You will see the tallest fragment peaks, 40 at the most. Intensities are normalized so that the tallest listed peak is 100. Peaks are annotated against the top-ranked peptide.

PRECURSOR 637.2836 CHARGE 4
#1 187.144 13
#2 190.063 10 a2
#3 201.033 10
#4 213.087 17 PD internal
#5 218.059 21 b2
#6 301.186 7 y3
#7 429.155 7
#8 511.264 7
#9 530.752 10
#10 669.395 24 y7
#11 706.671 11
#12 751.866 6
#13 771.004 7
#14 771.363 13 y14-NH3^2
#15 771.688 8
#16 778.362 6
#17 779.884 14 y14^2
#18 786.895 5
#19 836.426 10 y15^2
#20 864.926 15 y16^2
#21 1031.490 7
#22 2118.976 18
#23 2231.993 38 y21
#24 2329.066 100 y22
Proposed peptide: GC(cam)PDTDGDGIADKD(cam)DKC(cam)PTVAGPK (speculative, 10%); alternatively GC(cam)PDTDGDGIADKDD(cam)KC(cam)PTVAGPK (speculative, 10%); alternatively GC(cam)PDTDGDGIAD(cam)KDDKC(cam)PTVAGPK (speculative, 10%)
The doubt is over which residue is modified.
Neutral mass: 2545.105 Da

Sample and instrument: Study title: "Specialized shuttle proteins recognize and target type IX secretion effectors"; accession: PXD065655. Organism: Flavobacterium johnsoniae. Sample details: strain: CJ1827 (streptomycin-resistant derivative of ATCC 17061); material: cell lysate; medium: Casitone Yeast Extract (CYE); extract: anti-GFP co-immunoprecipitation after DSSO cross-linking. Proteins were cut into peptides with trypsin. Spectra were acquired on Q Exactive Plus. The software merged each recognised isotope cluster into one peak at charge 1.